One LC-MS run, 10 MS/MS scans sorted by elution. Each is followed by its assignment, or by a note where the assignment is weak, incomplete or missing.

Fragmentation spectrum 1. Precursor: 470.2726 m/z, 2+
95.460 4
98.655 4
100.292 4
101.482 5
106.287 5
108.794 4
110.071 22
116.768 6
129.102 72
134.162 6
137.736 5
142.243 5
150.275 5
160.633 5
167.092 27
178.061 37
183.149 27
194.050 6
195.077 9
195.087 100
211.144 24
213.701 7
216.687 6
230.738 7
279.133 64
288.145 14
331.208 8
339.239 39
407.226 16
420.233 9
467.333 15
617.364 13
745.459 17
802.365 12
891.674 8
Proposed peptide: GHKPIKPY, very high
Calculated mass: 938.5338 Da
Matched intensity: 62%
Source protein: Peroxidase (Fjoh_5017, A5F9U9)
Precursor neutral mass: 938.531 Da
Annotated peaks:
mz,ion
110.071,immonium H
167.092,a2+
183.149,int. PI-CO
195.087,b2+
211.144,int. PI
279.133,y2+
331.208,b6++
339.239,int. KPI
407.226,y3+
420.233,b4+
467.333,int. KPIK
617.364,y5+
745.459,y6+

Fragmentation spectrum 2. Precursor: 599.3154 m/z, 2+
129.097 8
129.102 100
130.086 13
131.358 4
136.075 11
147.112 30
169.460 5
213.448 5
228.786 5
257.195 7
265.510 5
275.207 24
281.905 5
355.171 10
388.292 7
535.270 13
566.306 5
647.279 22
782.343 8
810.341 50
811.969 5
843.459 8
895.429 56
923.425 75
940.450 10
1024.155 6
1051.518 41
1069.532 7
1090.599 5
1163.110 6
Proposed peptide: (+26)-RGDYEYIKK, moderate
Precursor neutral mass: 1196.616 Da
Annotated peaks:
mz,ion
129.102,y1-H2O+
130.086,y1-NH3+
136.075,immonium Y
147.112,y1+
257.195,y2-H2O+
275.207,y2+
355.171,b3+
388.292,y3+
647.279,b5+
782.343,a6+
810.341,b6+
843.459,y6+
895.429,a7+
923.425,b7+
1051.518,b8+

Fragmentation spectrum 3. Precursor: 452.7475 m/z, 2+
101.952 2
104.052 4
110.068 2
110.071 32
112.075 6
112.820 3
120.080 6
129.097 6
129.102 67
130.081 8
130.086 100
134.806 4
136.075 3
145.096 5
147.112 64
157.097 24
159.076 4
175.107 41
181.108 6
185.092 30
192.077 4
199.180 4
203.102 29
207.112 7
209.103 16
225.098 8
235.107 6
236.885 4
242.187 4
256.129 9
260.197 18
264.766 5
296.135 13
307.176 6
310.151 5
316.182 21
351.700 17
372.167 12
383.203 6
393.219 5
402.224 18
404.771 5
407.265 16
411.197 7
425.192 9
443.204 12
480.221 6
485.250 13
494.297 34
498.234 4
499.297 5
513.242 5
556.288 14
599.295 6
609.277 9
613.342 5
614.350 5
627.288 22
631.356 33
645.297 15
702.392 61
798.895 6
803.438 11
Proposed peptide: TTAHSFLK, very high
Calculated mass: 903.4814 Da
Matched intensity: 84%
Source protein: Uracil phosphoribosyltransferase (Fjoh_1042, A5FL50)
Precursor neutral mass: 903.480 Da
Annotated peaks:
mz,ion
110.071,immonium H
120.080,immonium F
129.102,y1-H2O+
130.086,y1-NH3+
147.112,y1+
175.107,a2+
181.108,int. AH-CO
185.092,b2-H2O+
203.102,b2+
207.112,int. SF-CO
209.103,int. AH
225.098,int. HS
235.107,int. SF
242.187,y2-H2O+
256.129,b3-H2O+
260.197,y2+
296.135,int. AHS
307.176,y5-H2O++
310.151,int. TAH
316.182,y5++
351.700,y6++
372.167,int. HSF
383.203,a4+
393.219,y7-H2O++
402.224,y7++
407.265,y3+
411.197,b4+
443.204,int. AHSF
480.221,b5-H2O+
485.250,int. HSFL
494.297,y4+
498.234,b5+
613.342,y5-H2O+
627.288,b6-H2O+
631.356,y5+
645.297,b6+
702.392,y6+
803.438,y7+

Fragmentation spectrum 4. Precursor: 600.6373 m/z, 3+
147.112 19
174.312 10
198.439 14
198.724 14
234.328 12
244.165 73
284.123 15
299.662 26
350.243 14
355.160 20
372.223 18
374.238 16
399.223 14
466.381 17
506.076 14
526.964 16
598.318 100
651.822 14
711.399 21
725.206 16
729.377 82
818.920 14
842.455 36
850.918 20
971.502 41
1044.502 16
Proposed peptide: VGNNIEKGM(ox)EIPEGAPK as its M+1 isotope, high
Calculated mass: 1797.8931 Da
Matched intensity: 46%
Source protein: DoxX family protein (Fjoh_3499, A5FE57)
Precursor neutral mass: 1798.890 Da (M+1 peak)
Annotated peaks:
mz,ion
147.112,y1+
244.165,y2+
284.123,int. PEG
299.662,y6++
355.160,int. PEGA
372.223,y4+
598.318,y6+
711.399,y7+
1044.502,y10+

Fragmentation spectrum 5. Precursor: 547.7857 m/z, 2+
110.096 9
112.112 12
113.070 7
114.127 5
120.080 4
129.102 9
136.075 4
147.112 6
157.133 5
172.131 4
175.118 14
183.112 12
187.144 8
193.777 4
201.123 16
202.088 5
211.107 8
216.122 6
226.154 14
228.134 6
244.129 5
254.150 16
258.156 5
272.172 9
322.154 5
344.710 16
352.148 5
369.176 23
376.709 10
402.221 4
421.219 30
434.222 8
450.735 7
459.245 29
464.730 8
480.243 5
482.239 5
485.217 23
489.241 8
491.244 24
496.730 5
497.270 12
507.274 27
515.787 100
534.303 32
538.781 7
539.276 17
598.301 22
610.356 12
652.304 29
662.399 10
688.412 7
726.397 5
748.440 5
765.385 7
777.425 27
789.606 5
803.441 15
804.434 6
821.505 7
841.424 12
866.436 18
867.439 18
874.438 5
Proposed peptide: (+26)-LNDKIYM(ox)R, very low
Precursor neutral mass: 1093.557 Da
Annotated peaks:
mz,ion
112.112,a1+
136.075,immonium Y
175.118,y1+
226.154,a2+
254.150,b2+
258.156,y2-CH4SO+
322.154,y2+
352.148,b3-NH3+
369.176,b3+
421.219,y6++
480.243,b4-NH3+
485.217,y3+
497.270,b4+
515.787,p-CH4SO++
534.303,y4-CH4SO+
538.781,p-H2O++
539.276,p-NH3++
598.301,y4+
610.356,b5+
662.399,y5-CH4SO+
726.397,y5+
777.425,y6-CH4SO+
841.424,y6+

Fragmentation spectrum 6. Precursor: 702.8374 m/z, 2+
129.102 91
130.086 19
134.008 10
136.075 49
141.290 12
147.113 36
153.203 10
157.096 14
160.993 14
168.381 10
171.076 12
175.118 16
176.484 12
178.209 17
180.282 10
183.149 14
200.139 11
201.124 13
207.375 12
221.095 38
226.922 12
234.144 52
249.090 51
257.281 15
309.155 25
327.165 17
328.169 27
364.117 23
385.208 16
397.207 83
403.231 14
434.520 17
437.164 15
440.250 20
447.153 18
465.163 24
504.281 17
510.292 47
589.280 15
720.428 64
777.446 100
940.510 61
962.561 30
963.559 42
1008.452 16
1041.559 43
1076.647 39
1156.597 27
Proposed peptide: unknown
Precursor neutral mass: 1403.660 Da

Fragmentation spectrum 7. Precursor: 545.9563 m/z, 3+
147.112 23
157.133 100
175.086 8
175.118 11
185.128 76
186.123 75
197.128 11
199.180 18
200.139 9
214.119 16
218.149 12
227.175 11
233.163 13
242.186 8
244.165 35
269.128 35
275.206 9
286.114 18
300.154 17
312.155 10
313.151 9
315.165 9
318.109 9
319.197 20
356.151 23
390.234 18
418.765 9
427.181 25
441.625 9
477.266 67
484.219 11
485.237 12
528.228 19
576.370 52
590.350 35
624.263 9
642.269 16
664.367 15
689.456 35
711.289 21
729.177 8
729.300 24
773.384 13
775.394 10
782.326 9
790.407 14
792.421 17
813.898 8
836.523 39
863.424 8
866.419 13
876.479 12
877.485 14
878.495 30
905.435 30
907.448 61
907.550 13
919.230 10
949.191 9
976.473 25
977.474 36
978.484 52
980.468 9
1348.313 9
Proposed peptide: (+26)-LGDDTNSAFISTLKK, high
Calculated mass: 1634.8516 Da
Matched intensity: 23%
Source protein: beta-N-acetylhexosaminidase (Fjoh_4819, A5FAE4)
Precursor neutral mass: 1634.847 Da
Annotated peaks:
mz,ion
147.112,y1+
197.128,b2+
275.206,y2+
312.155,b3+
418.765,y7++
427.181,b4+
528.228,b5+
576.370,y5+
624.263,b6-H2O+
642.269,b6+
689.456,y6+
711.289,b7-H2O+
729.300,b7+
782.326,b8-H2O+
836.523,y7+
907.550,y8+

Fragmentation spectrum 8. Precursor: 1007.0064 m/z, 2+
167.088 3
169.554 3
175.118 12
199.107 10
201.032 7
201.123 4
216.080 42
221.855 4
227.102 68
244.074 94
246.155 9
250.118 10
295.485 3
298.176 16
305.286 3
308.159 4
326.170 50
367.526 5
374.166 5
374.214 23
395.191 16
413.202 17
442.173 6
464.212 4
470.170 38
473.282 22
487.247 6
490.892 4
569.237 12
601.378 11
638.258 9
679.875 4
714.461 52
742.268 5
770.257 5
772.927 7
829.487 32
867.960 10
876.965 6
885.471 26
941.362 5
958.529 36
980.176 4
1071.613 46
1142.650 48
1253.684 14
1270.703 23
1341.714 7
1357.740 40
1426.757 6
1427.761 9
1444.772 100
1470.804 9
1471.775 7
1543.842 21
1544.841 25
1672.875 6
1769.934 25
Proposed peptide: (+26)-GC(cam)PEVSSQALEDLKVQAR, high
Calculated mass: 2011.9997 Da
Matched intensity: 86%
Source protein: OmpA/MotB domain protein (Fjoh_0697, A5FM39)
Precursor neutral mass: 2011.998 Da
Annotated peaks:
mz,ion
175.118,y1+
199.107,int. PE-CO
216.080,a2+
227.102,int. PE
244.074,b2+
246.155,y2+
308.159,int. PEV-H2O
326.170,int. PEV
374.166,int. SSQA
374.214,y3+
413.202,int. PEVS
442.173,a4+
470.170,b4+
473.282,y4+
569.237,b5+
601.378,y5+
638.258,b6-H2O+
714.461,y6+
829.487,y7+
876.965,y16-NH3++
885.471,y16++
958.529,y8+
1071.613,y9+
1142.650,y10+
1253.684,y11-NH3+
1270.703,y11+
1357.740,y12+
1426.757,y13-H2O+
1427.761,y13-H2O+ 13C
1444.772,y13+
1543.842,y14+
1544.841,y14+ 13C
1672.875,y15+
1769.934,y16+

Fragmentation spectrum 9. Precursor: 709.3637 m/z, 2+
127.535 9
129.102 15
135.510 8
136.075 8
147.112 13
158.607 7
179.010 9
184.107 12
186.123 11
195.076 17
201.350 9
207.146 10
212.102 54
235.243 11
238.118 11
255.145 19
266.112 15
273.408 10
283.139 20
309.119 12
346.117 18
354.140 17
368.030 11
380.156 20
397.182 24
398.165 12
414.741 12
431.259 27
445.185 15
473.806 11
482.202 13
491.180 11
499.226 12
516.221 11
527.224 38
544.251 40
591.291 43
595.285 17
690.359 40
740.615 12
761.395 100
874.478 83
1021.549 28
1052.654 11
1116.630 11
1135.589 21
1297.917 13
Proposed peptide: (+26)-QGANFLAVC(cam)GQVK, moderate
Precursor neutral mass: 1416.713 Da
Annotated peaks:
mz,ion
129.102,y1-H2O+
147.112,y1+
184.107,a2+
195.076,b2-NH3+
212.102,b2+
255.145,a3+
266.112,b3-NH3+
283.139,b3+
346.117,int. C(cam)GQ
380.156,b4-NH3+
397.182,b4+
431.259,y4+
445.185,int. VC(cam)GQ
527.224,b5-NH3+
544.251,b5+
591.291,y5+
690.359,y6+
761.395,y7+
874.478,y8+
1021.549,y9+
1135.589,y10+

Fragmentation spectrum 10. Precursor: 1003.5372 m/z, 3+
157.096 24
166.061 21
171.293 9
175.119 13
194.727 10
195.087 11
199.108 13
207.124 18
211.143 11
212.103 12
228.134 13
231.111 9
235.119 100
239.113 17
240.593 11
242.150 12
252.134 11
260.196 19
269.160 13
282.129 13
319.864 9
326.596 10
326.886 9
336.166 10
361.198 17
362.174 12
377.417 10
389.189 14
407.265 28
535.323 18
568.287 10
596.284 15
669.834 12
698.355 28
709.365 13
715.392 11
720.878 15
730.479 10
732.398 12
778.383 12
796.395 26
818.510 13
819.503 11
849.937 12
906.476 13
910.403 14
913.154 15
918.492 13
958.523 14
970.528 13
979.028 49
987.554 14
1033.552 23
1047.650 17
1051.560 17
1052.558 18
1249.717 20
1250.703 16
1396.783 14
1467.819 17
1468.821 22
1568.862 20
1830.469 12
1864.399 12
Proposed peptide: GVVPHTM(ox)ILSPPGHTAFSDTKGLIQFIK as its M+1 isotope, high
Calculated mass: 3006.6001 Da
Matched intensity: 38%
Source protein: Ferredoxin-dependent glutamate synthase (Fjoh_2409, A5FH79)
Precursor neutral mass: 3007.590 Da (M+1 peak)
Annotated peaks:
mz,ion
157.096,b2+
252.134,int. PPG
260.196,y2+
336.166,int. PHT
362.174,int. TM(ox)I
407.265,y3+
535.323,y4+
596.284,int. PHTM(ox)I
709.365,int. PHTM(ox)IL
818.510,y7+
979.028,y18++
987.554,b10-CH4SO+
1033.552,b10-H2O+
1047.650,y9+
1051.560,b10+
1052.558,b10+ 13C
1249.717,y11+
1396.783,y12+
1467.819,y13+
1468.821,y13+ 13C
1568.862,y14+

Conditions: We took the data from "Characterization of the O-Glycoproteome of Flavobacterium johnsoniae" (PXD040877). The analysed material came from Flavobacterium johnsoniae UW101. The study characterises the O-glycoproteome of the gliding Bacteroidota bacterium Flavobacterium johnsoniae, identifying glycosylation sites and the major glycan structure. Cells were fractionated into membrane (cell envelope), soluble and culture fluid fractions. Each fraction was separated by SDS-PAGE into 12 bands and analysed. Recorded for this sample: strain: UW101; extract: SDS-PAGE gel bands, trypsin digest. Proteins were proteolysed with trypsin. The experiment used Orbitrap Fusion Lumos as its mass spectrometer.